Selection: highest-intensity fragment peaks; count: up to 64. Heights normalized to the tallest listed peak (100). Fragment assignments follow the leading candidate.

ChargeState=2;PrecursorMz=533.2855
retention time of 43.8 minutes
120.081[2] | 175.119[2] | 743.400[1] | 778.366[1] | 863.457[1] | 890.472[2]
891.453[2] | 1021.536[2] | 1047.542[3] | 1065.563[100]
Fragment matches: 120.081 (F immonium), 175.119 (y1), 743.400 (y6-NH3), 778.366 (b7), 863.457 (a8), 890.472 (y7-NH3), 891.453 (b8), 1065.563 (parent)
Sequence: GTFNRAMLR - 90%
Modifications: none
Formula: C45H76N16O12S
Mass error: +1.4 ppm
Matched intensity: 96%
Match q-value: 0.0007
Source protein: Cytoplasmic dynein 1 heavy chain 1 (DYNC1H1, Q14204)
Position in protein: 2749-2757
Protein's organism: Homo sapiens
Neutral mass: 1064.556 Da

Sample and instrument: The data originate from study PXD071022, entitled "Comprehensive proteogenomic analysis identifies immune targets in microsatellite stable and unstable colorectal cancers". The sample derives from Homo sapiens. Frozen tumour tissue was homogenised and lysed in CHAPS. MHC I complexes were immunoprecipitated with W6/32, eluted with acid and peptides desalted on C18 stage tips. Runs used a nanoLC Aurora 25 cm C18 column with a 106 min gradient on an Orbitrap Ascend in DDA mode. Sample details: material: primary tumor tissue (colon); clinical group: gastrointestinal stromal tumor; extract: HLA class I peptides (W6/32 immunoprecipitation). The workflow contained no protease digestion step. Spectra were acquired on Orbitrap Ascend.